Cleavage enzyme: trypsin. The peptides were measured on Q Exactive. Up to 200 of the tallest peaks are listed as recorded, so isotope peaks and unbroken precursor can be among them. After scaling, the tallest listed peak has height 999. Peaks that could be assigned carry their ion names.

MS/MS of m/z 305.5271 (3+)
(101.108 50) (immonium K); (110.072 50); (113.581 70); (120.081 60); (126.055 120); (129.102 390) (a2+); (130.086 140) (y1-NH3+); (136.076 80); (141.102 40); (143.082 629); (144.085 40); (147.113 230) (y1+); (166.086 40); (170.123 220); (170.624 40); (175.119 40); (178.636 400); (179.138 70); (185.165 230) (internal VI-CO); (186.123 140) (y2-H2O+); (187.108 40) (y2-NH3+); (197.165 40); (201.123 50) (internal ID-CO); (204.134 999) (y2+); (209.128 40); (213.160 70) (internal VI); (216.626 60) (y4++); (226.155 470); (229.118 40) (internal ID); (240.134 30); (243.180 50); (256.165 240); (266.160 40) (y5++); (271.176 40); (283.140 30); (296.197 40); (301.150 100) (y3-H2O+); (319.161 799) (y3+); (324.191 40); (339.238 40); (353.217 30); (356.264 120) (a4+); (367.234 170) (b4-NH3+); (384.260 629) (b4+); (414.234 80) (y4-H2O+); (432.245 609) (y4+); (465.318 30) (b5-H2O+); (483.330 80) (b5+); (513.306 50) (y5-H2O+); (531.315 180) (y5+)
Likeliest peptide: GVKVVIDGK
P(correct): 99%
Molecular formula: C41H75N11O12
Precursor mass error: -0.2 ppm
Intensity explained: 64%